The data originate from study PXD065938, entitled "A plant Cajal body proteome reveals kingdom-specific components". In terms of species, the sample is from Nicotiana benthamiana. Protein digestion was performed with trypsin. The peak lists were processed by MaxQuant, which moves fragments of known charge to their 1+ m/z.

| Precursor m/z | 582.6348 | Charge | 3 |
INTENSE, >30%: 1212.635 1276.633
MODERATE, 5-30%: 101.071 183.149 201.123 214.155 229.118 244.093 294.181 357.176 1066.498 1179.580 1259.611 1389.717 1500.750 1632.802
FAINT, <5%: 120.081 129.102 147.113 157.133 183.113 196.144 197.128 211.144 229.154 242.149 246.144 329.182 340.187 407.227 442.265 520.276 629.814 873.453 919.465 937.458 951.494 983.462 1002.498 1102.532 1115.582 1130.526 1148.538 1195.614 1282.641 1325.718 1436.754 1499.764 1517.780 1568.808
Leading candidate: LDQIPLENM(+15.99)RPEFK, probability 99%
Mods: oxidation on M9
Elemental formula: C77H124N20O24S
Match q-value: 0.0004
Residues whose order the peaks leave open: N8-R10, P11-E12
Peak identities: 101.07 Imm-Q, 120.08 Imm-F, 129.10 y1-H2O, 147.11 y1, 183.15 int IP-CO, 201.12 a2, 211.14 int IP, 214.16 int QI-CO, 229.12 b2, 242.15 int QI, 244.09 int DQ, 294.18 y2, 329.18 a3, 340.19 int PLE, 357.18 b3, 520.28 y4, 629.81 y10-H2O^2, 873.45 p^2, 937.46 y7, 1002.50 y8-CH4SO, 1066.50 y8, 1115.58 y9-CH4SO, 1179.58 y9, 1212.64 y10-CH4SO, 1259.61 y10-NH3, 1276.63 y10, 1325.72 y11-CH4SO, 1389.72 y11, 1499.76 y12-H2O, 1500.75 y12-NH3, 1517.78 y12, 1568.81 y13-CH4SO, 1632.80 y13